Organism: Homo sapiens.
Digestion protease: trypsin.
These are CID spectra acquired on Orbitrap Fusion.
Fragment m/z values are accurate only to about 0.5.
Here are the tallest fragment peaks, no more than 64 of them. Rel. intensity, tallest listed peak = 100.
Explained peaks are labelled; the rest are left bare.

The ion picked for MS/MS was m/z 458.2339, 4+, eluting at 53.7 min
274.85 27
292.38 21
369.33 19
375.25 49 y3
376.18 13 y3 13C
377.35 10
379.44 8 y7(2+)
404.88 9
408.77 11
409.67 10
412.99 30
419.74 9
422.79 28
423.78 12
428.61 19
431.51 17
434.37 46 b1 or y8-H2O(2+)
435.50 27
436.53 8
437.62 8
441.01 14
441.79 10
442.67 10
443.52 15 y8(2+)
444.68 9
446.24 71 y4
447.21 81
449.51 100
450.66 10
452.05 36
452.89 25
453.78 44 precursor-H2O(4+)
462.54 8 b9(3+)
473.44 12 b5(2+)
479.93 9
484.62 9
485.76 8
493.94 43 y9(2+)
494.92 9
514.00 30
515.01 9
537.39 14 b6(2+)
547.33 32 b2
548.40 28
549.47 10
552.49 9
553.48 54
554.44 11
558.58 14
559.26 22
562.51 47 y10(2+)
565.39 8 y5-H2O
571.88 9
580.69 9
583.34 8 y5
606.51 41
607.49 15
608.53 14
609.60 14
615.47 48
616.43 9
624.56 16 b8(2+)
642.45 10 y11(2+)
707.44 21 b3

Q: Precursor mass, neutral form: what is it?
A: Using (m/z − 1.00728) × 4, the mass is 1828.906 Da.

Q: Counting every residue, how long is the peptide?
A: Its length is 13 residues.

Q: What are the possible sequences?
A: (+304.21)-ELC(+57.02)HTQSSHASLR
Match confidence: high, 99%

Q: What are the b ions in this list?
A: b2, b3, b5, b6, b8 and b9.